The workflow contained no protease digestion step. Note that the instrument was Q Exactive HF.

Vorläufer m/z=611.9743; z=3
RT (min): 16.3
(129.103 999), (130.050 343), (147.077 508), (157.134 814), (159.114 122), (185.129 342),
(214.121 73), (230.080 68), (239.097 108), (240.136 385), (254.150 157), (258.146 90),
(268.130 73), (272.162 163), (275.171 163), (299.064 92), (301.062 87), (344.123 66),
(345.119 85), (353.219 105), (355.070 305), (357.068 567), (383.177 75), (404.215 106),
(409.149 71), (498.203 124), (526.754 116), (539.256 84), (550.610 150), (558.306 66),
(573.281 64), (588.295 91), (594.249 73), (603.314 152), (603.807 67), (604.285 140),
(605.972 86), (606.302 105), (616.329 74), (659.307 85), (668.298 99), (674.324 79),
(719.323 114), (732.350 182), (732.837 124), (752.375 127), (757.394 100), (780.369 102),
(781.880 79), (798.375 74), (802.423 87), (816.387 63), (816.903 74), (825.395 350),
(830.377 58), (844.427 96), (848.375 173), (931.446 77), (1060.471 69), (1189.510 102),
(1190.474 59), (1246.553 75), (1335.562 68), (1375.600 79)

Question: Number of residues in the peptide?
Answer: A total of 16 residues.

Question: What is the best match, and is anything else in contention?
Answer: ALSVKEETKEDAEEKQ [99%]

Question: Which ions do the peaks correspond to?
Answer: {"a2": 157.13, "y1": 147.08, "y14++": 825.40, "y1-NH3": 130.05, "b2": 185.13, "y12++": 732.35, "y7": 848.38, "y2": 275.17, "b3": 272.16, "b3-H2O": 254.15, "y5": 604.29, "y6": 719.32, "y3": 404.22, "p-NH3+++": 606.30, "b4-H2O": 353.22, "b14++": 780.37, "y10-NH3": 1189.51, "b7": 757.39, "y11++": 668.30, "b15++": 844.43, "y15+++": 588.30, "y2-NH3": 258.15, "p-H2O+++": 605.97, "y11-H2O++": 659.31, "y9++": 539.26, "y13++": 781.88, "y14-NH3++": 816.90, "y9-NH3": 1060.47, "y11": 1335.56, "b10++": 558.31, "y14-H2O++": 816.39}